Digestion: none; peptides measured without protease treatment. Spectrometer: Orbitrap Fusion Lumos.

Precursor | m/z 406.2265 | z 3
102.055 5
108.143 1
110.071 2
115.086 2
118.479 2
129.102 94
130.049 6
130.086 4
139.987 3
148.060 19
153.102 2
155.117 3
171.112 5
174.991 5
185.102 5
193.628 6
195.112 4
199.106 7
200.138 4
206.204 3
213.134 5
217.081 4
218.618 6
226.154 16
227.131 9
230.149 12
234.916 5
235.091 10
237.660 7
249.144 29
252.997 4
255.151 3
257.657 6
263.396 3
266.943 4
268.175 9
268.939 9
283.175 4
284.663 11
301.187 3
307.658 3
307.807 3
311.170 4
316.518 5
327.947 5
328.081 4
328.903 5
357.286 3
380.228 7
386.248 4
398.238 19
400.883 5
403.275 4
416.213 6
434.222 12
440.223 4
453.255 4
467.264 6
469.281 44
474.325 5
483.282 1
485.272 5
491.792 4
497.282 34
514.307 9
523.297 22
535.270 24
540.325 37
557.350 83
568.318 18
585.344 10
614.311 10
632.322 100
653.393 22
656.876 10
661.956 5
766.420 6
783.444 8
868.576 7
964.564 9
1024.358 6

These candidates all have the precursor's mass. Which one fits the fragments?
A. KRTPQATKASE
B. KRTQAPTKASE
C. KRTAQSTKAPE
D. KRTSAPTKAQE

Answer: B

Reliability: near certain
Annotation: 102.06 E immonium; 130.05 y1-H2O+; 148.06 y1+; 193.63 b3++; 217.08 y2-H2O+; 235.09 y2+; 249.14 b4-NH3++; 257.66 b4++; 268.18 b2-NH3+; 283.18 internal TKA-H2O; 284.66 b5-NH3++; 301.19 internal TKA; 307.66 y6-H2O++; 386.25 b3+; 398.24 internal APTK; 416.21 y8++; 434.22 y4+; 483.28 b9-NH3++; 485.27 internal PTKAS; 491.79 b9++; 497.28 b4-NH3+; 514.31 b4+; 535.27 y5+; 557.35 a5+; 568.32 b5-NH3+; 585.34 b5+; 614.31 y6-H2O+; 632.32 y6+; 766.42 b7-NH3+; 783.44 b7+; 964.56 b9-H2O+